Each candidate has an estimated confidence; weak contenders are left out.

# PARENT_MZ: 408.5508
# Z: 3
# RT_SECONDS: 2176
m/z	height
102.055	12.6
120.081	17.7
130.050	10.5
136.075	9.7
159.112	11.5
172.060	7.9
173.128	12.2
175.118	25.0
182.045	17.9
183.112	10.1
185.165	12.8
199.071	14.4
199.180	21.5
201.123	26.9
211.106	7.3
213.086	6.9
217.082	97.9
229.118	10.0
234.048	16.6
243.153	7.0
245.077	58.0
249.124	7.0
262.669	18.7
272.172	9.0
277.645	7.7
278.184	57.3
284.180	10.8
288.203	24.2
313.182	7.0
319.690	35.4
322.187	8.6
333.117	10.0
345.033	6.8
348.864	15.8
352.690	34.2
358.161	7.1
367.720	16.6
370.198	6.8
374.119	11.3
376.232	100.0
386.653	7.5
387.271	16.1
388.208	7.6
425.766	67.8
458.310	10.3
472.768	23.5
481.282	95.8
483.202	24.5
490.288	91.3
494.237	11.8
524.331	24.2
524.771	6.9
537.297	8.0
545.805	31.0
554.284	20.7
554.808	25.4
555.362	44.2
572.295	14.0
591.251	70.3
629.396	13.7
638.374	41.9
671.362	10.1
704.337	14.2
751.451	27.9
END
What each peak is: y1 175.118 | y2 288.203 | y3 387.271 | y4 524.331 | y4(2+) 262.669 | y5 638.374 | y5(2+) 319.690 | y6 751.451 | y6(2+) 376.232 | y7(2+) 425.766 | y7(3+) 284.180 | y8(2+) 490.288 | y9(2+) 554.808 | b2 245.077 | b3 374.119 | y6-NH3(2+) 367.720 | y8-H2O(2+) 481.282 | y9-H2O(2+) 545.805 | a2 217.082 | internal EV-CO 201.123 | internal EV-H2O 211.106 | internal EV 229.118 | internal EEV 358.161 | imm(E) 102.055
Suggested sequence: DEEVLNHVLR [0.99]
Chemical formula: C52H86N16O18; Calculated monoisotopic mass: 1222.6306 Da; Intensity explained: 58%; Bond coverage: 9 of 9

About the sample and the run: Sample details: run type: standard. Peptides were fragmented with HCD. Material: synthetic peptides.